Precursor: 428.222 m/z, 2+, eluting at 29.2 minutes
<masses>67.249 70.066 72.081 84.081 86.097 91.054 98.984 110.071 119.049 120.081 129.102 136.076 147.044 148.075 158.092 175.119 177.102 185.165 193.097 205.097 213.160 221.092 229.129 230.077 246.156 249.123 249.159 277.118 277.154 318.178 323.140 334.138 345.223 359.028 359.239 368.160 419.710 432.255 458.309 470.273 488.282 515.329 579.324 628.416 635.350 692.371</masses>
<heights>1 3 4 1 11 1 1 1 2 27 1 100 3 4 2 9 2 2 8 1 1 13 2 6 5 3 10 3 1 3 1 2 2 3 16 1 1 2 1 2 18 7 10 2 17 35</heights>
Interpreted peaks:
  175.12 y1
  246.16 y2
  359.24 y3
  488.28 y4
  635.35 y5
  318.18 y5^2
  692.37 y6
  221.09 b2
  368.16 b3
  158.09 y1-NH3
  229.13 y2-NH3
  470.27 y4-H2O
  193.10 a2
  419.71 prec-NH3^2
  177.10 internal-GF-CO
  205.10 internal-GF
  249.12 internal-FE-CO
  277.12 internal-FE
  334.14 internal-GFE
  86.10 immonium L/I
  120.08 immonium F
  136.08 immonium Y
Call: YGFELAR
Posterior probability: 0.99
Other contenders: none
Modified residues: none; Monoisotopic mass: 854.4287 Da; Bond coverage: 6 of 6; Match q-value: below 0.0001; Observed mass: 854.429 Da; Residues the ladder does not order: none

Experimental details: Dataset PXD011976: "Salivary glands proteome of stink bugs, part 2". Organism: Nezara viridula. Recorded for this sample: material: salivary glands; sex and stage: mature female; extract: soluble protein extract, trypsin digest. The peptides result from digestion with trypsin. Mass spectrometer used: Q Exactive Plus.